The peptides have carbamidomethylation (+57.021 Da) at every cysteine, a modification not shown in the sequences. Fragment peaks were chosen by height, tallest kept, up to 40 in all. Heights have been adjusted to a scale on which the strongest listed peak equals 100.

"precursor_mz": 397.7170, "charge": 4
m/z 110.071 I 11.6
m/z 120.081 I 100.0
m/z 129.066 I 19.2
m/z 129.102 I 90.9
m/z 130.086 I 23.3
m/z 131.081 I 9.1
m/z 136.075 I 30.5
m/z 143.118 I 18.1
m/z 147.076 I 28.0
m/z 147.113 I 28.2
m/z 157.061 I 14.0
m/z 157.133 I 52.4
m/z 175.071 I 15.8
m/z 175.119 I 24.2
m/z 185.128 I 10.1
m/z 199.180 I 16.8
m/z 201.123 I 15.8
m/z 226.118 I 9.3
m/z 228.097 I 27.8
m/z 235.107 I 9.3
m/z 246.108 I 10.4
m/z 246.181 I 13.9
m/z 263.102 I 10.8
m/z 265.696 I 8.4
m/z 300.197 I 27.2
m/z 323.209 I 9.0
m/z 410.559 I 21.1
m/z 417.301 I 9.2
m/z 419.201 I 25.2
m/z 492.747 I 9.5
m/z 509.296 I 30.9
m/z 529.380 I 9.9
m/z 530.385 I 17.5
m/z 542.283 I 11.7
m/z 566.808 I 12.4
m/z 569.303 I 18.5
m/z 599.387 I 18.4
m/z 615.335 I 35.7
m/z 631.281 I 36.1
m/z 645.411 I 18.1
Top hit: SSAIPDFRDPQKVK, 99%
Modifications: none
Chemical formula: C70H114N20O22
Monoisotopic mass: 1586.8417 Da
Matched intensity: 72%
Bonds covered: 8 of 13
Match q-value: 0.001
Stretches of unproven order: F7-D9, P10-K12
Fragment annotation: [(120.081, "imm F"), (129.102, "y(1)-H2O"), (130.086, "y(1)-NH3"), (147.076, "a(2)"), (147.113, "y(1)"), (157.061, "b(2)-H2O"), (157.133, "internal AI-CO"), (175.071, "b(2)"), (185.128, "internal AI"), (226.118, "internal PQ"), (228.097, "b(3)-H2O"), (235.107, "internal DF-CO"), (246.108, "b(3)"), (246.181, "y(2)"), (263.102, "internal DF"), (300.197, "y(5)^2"), (410.559, "y(10)^3"), (419.201, "internal DFR"), (509.296, "y(8)^2"), (566.808, "y(9)^2"), (599.387, "y(5)"), (615.335, "y(10)^2"), (631.281, "internal PDFRD")]

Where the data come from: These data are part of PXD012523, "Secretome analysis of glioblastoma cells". The sample was obtained from Homo sapiens. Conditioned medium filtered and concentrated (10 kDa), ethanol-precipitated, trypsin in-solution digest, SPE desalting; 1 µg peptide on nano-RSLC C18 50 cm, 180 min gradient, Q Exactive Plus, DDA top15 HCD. Sample details: strain: LN308 glioblastoma cell line; material: conditioned medium (secretome); medium: serum-free DMEM; extract: ethanol-precipitated proteins, tryptic digest. Proteolysis: trypsin. Peptides were fragmented with HCD.